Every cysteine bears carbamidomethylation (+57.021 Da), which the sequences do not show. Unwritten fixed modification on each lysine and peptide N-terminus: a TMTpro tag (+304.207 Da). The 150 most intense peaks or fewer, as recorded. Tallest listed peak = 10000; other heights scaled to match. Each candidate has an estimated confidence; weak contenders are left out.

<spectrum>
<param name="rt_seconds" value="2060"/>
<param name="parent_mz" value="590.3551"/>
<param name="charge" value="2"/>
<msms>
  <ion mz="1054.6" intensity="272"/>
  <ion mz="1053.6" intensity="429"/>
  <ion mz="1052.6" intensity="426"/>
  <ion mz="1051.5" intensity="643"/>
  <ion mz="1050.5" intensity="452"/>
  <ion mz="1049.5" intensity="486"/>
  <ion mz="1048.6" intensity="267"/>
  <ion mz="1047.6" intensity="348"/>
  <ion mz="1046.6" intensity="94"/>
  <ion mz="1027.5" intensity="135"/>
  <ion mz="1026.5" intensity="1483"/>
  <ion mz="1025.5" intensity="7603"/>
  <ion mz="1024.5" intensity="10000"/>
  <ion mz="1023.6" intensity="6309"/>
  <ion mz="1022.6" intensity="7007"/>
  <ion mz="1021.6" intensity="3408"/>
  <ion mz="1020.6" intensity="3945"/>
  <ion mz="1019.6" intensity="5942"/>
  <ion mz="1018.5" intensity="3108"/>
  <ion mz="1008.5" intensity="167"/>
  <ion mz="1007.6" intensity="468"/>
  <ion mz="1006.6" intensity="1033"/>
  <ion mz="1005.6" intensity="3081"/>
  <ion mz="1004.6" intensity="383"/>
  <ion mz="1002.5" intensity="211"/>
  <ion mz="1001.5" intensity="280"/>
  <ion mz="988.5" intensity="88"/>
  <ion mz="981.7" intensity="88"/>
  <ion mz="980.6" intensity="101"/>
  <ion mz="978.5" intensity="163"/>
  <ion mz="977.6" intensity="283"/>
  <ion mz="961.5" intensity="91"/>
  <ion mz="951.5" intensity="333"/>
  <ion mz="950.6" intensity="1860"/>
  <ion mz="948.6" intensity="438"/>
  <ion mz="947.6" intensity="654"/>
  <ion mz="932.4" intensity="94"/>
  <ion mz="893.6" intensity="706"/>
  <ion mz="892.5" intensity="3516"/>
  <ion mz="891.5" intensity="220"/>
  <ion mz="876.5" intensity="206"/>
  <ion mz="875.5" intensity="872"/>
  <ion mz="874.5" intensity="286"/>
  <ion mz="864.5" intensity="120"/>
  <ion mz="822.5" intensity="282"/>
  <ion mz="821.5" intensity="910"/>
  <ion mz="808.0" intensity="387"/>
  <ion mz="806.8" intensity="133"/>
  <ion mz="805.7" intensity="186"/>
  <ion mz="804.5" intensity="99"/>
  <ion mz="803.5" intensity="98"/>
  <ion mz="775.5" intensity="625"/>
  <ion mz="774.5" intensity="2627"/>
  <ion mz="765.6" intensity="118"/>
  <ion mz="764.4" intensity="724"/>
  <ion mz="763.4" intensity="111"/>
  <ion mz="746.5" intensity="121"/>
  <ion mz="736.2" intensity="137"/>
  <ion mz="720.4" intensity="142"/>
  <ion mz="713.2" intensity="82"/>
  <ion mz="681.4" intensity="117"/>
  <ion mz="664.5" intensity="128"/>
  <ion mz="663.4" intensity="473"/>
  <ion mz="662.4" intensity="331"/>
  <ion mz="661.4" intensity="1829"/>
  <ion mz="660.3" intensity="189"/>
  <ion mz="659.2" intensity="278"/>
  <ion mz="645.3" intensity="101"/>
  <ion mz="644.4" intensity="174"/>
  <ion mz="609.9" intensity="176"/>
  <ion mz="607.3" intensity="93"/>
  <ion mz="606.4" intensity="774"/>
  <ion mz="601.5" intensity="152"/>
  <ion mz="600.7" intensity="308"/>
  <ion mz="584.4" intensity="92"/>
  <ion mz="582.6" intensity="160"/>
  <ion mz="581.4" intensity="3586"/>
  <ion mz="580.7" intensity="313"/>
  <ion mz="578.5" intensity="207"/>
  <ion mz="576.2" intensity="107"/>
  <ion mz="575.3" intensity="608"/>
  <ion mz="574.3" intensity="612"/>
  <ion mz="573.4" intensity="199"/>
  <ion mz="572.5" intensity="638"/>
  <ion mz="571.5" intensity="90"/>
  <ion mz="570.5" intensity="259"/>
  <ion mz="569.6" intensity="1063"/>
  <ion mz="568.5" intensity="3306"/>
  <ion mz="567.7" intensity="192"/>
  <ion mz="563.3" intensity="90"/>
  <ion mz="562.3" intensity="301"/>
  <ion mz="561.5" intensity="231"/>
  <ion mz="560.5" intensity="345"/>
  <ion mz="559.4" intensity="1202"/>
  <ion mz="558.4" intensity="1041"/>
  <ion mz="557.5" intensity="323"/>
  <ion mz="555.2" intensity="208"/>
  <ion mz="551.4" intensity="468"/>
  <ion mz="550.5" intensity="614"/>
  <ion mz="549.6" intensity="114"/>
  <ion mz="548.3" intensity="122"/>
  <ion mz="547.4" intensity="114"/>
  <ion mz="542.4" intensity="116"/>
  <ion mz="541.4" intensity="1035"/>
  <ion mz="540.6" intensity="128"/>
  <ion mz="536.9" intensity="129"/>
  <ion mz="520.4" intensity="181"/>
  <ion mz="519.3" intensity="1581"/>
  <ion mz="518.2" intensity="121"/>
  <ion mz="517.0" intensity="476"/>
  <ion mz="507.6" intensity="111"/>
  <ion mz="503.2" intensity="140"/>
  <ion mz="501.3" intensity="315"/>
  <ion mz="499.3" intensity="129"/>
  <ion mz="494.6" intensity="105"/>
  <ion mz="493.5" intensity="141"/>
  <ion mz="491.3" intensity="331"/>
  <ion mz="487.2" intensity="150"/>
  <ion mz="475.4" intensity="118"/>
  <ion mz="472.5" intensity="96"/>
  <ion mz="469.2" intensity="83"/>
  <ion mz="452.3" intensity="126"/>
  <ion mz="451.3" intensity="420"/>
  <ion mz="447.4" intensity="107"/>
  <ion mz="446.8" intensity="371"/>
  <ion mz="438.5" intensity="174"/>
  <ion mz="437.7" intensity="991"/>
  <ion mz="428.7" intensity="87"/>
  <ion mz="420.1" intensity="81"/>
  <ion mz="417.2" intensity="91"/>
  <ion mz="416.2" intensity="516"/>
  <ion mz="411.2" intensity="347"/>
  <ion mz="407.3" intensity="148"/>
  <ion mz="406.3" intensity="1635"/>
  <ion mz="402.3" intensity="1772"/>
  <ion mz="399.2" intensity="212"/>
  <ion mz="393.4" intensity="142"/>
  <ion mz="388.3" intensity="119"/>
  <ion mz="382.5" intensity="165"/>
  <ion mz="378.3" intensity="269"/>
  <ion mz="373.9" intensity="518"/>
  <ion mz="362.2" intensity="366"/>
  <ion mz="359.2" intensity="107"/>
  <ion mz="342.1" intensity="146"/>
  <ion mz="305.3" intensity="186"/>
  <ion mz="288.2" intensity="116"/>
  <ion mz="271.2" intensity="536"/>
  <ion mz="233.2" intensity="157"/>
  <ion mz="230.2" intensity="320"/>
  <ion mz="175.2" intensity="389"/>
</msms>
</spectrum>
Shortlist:
1. TISGTGALR: secure, 99%
Calculated monoisotopic mass: 1178.6944 Da; Precursor error: +1.1 ppm; Bonds covered: 8 of 8; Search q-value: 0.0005; Species: Homo sapiens; Observed mass: 1178.696 Da
Labelled peaks:
175.2 y1
271.2 y2-NH3
378.3 a1
399.2 y4-NH3
406.3 b1
407.3 b1 isotope
416.2 y4
417.2 y4 isotope
491.3 a2
501.3 b2-H2O
519.3 b2
520.4 b2 isotope
574.3 y6
578.5 a3
581.4 precursor-H2O^2
606.4 b3
607.3 b3 isotope
661.4 y7
662.4 y7 isotope
663.4 b4
664.5 b4 isotope
764.4 b5
774.5 y8
775.5 y8 isotope
821.5 b6
822.5 b6 isotope
874.5 b7-H2O
875.5 b7-NH3
876.5 b7-NH3 isotope
892.5 b7
893.6 b7 isotope
977.6 a8
1005.6 b8
1006.6 b8 isotope

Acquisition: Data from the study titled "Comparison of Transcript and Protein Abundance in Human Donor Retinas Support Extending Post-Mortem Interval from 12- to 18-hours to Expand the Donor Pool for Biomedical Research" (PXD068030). Source species: Homo sapiens. Sample conditions: material: retina (macular punch inferior to fovea); mixed in multiplex: post-mortem interval 12 h and 18 h, 7 donors; fraction: high pH fraction 22% acetonitrile. Protease: trypsin. Spectra from Orbitrap Eclipse, fragmentation method CID. Low-resolution MS/MS; allow 0.5 m/z on fragment masses.